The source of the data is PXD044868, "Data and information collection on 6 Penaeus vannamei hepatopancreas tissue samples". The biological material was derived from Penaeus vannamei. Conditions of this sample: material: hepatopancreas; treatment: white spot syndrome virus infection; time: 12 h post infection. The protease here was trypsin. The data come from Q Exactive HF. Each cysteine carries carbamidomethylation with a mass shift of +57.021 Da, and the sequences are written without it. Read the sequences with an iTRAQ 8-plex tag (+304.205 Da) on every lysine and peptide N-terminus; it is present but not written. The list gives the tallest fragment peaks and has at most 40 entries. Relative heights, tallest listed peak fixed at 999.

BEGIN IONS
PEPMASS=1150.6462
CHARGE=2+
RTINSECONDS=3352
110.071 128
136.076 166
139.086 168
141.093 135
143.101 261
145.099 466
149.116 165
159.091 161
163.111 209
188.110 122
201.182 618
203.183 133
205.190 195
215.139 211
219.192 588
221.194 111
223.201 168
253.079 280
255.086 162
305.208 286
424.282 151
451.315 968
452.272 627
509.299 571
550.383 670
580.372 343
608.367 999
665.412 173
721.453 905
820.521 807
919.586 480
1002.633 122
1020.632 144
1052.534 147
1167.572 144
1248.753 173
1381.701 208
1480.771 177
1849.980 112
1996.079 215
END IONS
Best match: FGVLVVTLDEEEDVK
Posterior probability: 0.99
Theoretical neutral mass: 2299.2773 Da | Precursor mass error: +0.3 ppm | Matched intensity: 58% | Species: Penaeus vannamei | Measured neutral mass: 2299.278 Da | Residues whose order the peaks leave open: F1-G2
Peak annotations: {"int. TL": 215.139, "a1": 424.282, "y1": 451.315, "b2": 509.299, "y2": 550.383, "a3": 580.372, "b3": 608.367, "y3": 665.412, "b4": 721.453, "b5": 820.521, "b6": 919.586, "b7-H2O": 1002.633, "b7": 1020.632, "y6": 1052.534, "y7": 1167.572, "b9": 1248.753, "y9": 1381.701, "y10": 1480.771, "b14": 1849.980}